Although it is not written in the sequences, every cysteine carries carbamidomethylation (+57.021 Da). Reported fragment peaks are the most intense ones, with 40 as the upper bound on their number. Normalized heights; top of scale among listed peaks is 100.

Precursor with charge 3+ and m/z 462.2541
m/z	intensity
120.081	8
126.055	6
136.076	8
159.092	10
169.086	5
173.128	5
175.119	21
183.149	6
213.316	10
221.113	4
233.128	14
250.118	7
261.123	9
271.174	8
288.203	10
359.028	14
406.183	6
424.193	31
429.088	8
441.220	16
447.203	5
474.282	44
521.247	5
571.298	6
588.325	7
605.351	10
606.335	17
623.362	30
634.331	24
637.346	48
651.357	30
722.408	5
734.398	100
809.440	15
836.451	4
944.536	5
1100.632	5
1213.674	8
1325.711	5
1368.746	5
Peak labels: 175.12 y(1)+; 288.20 y(2)+; 474.28 y(3)+; 637.35 y(4)+; 734.40 y(5)+; 944.54 y(7)+; 1100.63 y(8)+; 441.22 b(3)+; 221.11 b(3)++; 651.36 b(5)+; 271.17 y(2)-NH3+; 424.19 b(3)-NH3+; 521.25 b(4)-NH3+; 634.33 b(5)-NH3+; 623.36 a(5)+; 233.13 int PY-CO; 261.12 int PY; 447.20 int PYW; 136.08 imm Y; 159.09 imm W
Candidate: (ac)-QNRPIPYWIR (fairly high, 85%)
Modifications: acetylation on the N-terminus | Molecular formula: C65H97N19O15 | Calculated monoisotopic mass: 1383.7412 Da | Error: -0.5 ppm | Intensity explained: 73% | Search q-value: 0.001 | Residues the ladder does not order: Q1-N2, P4-I5

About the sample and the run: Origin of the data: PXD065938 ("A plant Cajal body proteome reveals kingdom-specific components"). The sample analysed here came from Nicotiana benthamiana. Conditions of this sample: material: leaf; extract: streptavidin-enriched biotinylated proteins; treatment: biotin labelling; method: Q Exactive HF, top7; pooled peak list. Peptides were generated by digestion with trypsin. Fragment m/z values are singly charged equivalents where a charge could be assigned, and as recorded otherwise.